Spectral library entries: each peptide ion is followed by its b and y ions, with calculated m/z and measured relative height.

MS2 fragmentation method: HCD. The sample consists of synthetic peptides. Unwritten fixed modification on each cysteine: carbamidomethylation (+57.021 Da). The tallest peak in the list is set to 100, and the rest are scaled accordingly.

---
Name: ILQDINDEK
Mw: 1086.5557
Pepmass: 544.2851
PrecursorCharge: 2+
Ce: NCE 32
peaks:
  - [147.11, 8, "y1"]
  - [227.18, 46, "b2"]
  - [276.16, 30, "y2"]
  - [309.66, 2, "y5^2"]
  - [355.23, 6, "b3"]
  - [391.18, 17, "y3"]
  - [431.20, 6, "y7^2"]
  - [470.26, 5, "b4"]
  - [487.74, 9, "y8^2"]
  - [505.23, 40, "y4"]
  - [618.31, 38, "y5"]
  - [733.34, 87, "y6"]
  - [861.39, 100, "y7"]
  - [974.48, 46, "y8"]

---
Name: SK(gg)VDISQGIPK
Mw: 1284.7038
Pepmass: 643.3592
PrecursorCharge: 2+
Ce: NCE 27
peaks:
  - [147.11, 11, "y1"]
  - [244.17, 95, "y2"]
  - [330.18, 33, "b2"]
  - [357.25, 2, "y3"]
  - [414.27, 8, "y4"]
  - [429.25, 32, "b3"]
  - [465.24, 1, "b8^2"]
  - [542.33, 4, "y5"]
  - [544.27, 8, "b4"]
  - [599.84, 10, "y10^2"]
  - [629.36, 29, "y6"]
  - [657.36, 14, "b5"]
  - [742.45, 14, "y7"]
  - [744.39, 4, "b6"]
  - [857.47, 62, "y8"]
  - [872.45, 4, "b7"]
  - [929.47, 11, "b8"]
  - [956.54, 100, "y9"]
  - [1042.55, 48, "b9"]

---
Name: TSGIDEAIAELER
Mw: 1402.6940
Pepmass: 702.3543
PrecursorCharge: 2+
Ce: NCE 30
peaks:
  - [175.12, 8, "y1"]
  - [189.09, 17, "b2"]
  - [246.11, 32, "b3"]
  - [304.16, 6, "y2"]
  - [359.19, 9, "b4"]
  - [417.25, 11, "y3"]
  - [474.22, 7, "b5"]
  - [546.29, 16, "y4"]
  - [603.26, 3, "b6"]
  - [617.33, 55, "y5"]
  - [674.30, 7, "b7"]
  - [730.41, 40, "y6"]
  - [787.38, 3, "b8"]
  - [801.45, 45, "y7"]
  - [930.49, 30, "y8"]
  - [1045.52, 100, "y9"]
  - [1158.60, 10, "y10"]
  - [1215.62, 21, "y11"]

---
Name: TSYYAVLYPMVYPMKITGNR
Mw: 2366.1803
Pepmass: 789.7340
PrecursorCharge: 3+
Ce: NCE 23
peaks:
  - [175.12, 6, "y1"]
  - [189.09, 6, "b2"]
  - [352.15, 12, "b3"]
  - [515.21, 9, "b4"]
  - [586.25, 12, "b5"]
  - [685.32, 15, "b6"]
  - [703.87, 61, "y12^2"]
  - [785.40, 100, "y13^2"]
  - [798.40, 6, "b7"]
  - [841.94, 88, "y14^2"]
  - [891.48, 61, "y15^2"]
  - [916.50, 6, "y8"]
  - [926.99, 58, "y16^2"]
  - [961.47, 3, "b8"]
  - [1008.53, 36, "y17^2"]
  - [1079.57, 6, "y9"]
  - [1090.06, 15, "y18^2"]
  - [1406.73, 6, "y12"]

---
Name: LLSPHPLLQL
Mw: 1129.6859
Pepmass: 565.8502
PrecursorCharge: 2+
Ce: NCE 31
peaks:
  - [132.10, 50, "y1"]
  - [227.18, 93, "b2"]
  - [548.32, 20, "b5"]
  - [583.38, 64, "y5"]
  - [645.37, 42, "b6"]
  - [720.44, 47, "y6"]
  - [758.46, 41, "b7"]
  - [817.49, 35, "y7"]
  - [871.54, 70, "b8"]
  - [904.53, 100, "y8"]
  - [999.60, 39, "b9"]
  - [1017.61, 30, "y9"]

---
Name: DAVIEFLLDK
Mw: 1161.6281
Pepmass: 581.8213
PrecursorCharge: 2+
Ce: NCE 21
peaks:
  - [147.11, 2, "y1"]
  - [187.07, 37, "b2"]
  - [262.14, 7, "y2"]
  - [286.14, 60, "b3"]
  - [375.22, 6, "y3"]
  - [399.22, 13, "b4"]
  - [439.26, 5, "y7^2"]
  - [488.31, 4, "y4"]
  - [488.79, 25, "y8^2"]
  - [528.27, 6, "b5"]
  - [635.38, 17, "y5"]
  - [675.33, 3, "b6"]
  - [764.42, 53, "y6"]
  - [788.42, 4, "b7"]
  - [877.50, 100, "y7"]
  - [901.50, 3, "b8"]
  - [976.57, 24, "y8"]

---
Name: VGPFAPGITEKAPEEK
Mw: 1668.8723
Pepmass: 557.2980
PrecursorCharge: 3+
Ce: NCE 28
peaks:
  - [147.11, 4, "y1"]
  - [157.10, 8, "b2"]
  - [276.16, 10, "y2"]
  - [351.20, 2, "y6^2"]
  - [466.24, 4, "y8^2"]
  - [472.26, 4, "b5"]
  - [502.25, 10, "y4"]
  - [551.29, 4, "y10^2"]
  - [573.29, 6, "y5"]
  - [599.82, 100, "y11^2"]
  - [626.33, 4, "b7"]
  - [635.34, 60, "y12^2"]
  - [701.38, 4, "y6"]
  - [708.87, 42, "y13^2"]
  - [757.40, 19, "y14^2"]
  - [785.91, 35, "y15^2"]
  - [830.43, 2, "y7"]
  - [931.47, 6, "y8"]
  - [1198.63, 10, "y11"]